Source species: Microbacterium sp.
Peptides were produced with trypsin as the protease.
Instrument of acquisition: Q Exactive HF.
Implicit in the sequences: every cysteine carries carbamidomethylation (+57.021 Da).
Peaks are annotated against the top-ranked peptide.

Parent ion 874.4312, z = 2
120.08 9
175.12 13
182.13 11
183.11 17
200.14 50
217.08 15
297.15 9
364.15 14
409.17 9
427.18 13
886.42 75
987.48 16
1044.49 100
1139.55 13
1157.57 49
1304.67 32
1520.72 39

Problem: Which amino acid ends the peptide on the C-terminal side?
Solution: R, that is, arginine.

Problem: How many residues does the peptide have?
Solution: Peptide length = 15 residues.

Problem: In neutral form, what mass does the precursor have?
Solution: The calculation (m/z − 1.00728) × 2 returns 1746.848 Da.

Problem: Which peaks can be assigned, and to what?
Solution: 175.12 y1+, 886.42 y7+, 987.48 y8+, 1044.49 y9+, 1157.57 y10+, 1304.67 y11+, 1520.72 y13+, 1139.55 y10-H2O+, 297.15 b3-H2O+, 427.18 b4-NH3+, 200.14 a2+, 217.08 internal-SE, 364.15 internal-SEF, 120.08 imm F

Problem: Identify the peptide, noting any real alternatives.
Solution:
#1 QVSEFLGTPVEEQER (0.99)

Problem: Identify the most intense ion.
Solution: The m/z 1044.49 peak is y9+, meaning the last 9 residues (GTPVEEQER), charge 1+.

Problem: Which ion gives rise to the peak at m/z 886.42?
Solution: The ion at m/z 886.42 is y7+, corresponding to the last 7 residues (PVEEQER), charge 1+.

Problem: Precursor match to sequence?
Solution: The mass error is +3.1 ppm, as the calculated m/z is 874.4285.